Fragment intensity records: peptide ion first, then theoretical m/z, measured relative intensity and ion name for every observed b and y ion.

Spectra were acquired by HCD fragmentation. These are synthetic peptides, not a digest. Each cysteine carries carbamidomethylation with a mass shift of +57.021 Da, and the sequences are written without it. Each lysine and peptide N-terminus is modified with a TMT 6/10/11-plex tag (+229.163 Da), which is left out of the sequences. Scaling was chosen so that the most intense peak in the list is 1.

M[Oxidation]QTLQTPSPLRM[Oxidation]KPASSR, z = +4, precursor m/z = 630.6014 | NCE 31
175.1190	0.12 y1
505.2642	0.04 b2
517.2729	0.08 y5
524.6345	0.29 y12(3+)
558.3171	0.08 y13(3+)
601.0032	0.08 y14(3+)
606.3119	0.29 b3
638.6979	0.04 y15(3+)
694.4057	0.08 y10(2+)
715.0667	0.04 y17(3+)
719.3959	0.33 b4
737.9217	0.04 y11(2+)
782.4289	0.08 b17(3+)
786.4481	1.00 y12(2+)
836.9719	0.29 y13(2+)
847.4545	0.17 b5
901.0012	0.21 y14(2+)
948.5022	0.12 b6

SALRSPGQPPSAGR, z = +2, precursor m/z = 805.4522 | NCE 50
175.1190	0.75 y1
232.1404	0.17 y2
303.1775	0.14 y3
317.2022	0.87 b1
388.2393	1.00 b2
390.2096	0.08 y4
449.7690	0.06 b7(2+)
487.2623	0.17 y5
501.3234	0.63 b3
513.7983	0.10 b8(2+)
562.3247	0.04 b9(2+)
584.3151	0.43 y6
657.4245	0.19 b4
769.3951	0.07 y8
866.4479	0.25 y9
898.5308	0.23 b7
953.4799	0.12 y10
1026.5894	0.09 b8

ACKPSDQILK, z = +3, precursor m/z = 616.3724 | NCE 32
301.2073	0.05 b1
376.2757	0.15 y1
409.7516	0.16 b3(2+)
458.2780	0.01 b4(2+)
461.2380	0.03 b2
489.3598	0.18 y2
501.7940	0.04 b5(2+)
559.3074	1.00 b6(2+)
602.4438	0.07 y3
623.3367	0.19 b7(2+)
679.8788	0.18 b8(2+)
693.9397	0.05 y8(2+)
730.5024	0.38 y4
736.4208	0.12 b9(2+)
773.9550	0.12 y9(2+)
818.4958	0.02 b3
932.5614	0.01 y6
1029.6141	0.11 y7
1117.6075	0.02 b6

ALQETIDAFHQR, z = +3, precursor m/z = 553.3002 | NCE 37
175.1190	0.41 y1
220.6219	0.17 y3(2+)
294.1561	0.08 y4(2+)
301.2073	0.29 b1
303.1775	0.23 y2
329.6746	0.07 y5(2+)
414.2914	0.80 b2
440.2365	0.36 y3
443.7301	0.03 y7(2+)
542.3500	0.83 b3
587.3049	0.35 y4
658.3420	0.70 y5
671.3926	0.92 b4
772.4402	0.52 b5
773.3689	1.00 y6
885.5243	0.03 b6
886.4530	0.27 y7
987.5007	0.13 y8
1000.5513	0.12 b7
1071.5884	0.05 b8
1116.5432	0.04 y9
1218.6567	0.01 b9

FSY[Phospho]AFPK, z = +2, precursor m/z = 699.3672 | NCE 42
376.2757	0.23 y1
377.2386	0.33 b1
464.2707	0.24 b2
473.3285	1.00 y2
620.3969	0.09 y3
691.4340	0.05 y4
707.3003	0.12 b3
778.3374	0.18 b4
925.4058	0.08 b5
1021.4957	0.02 y6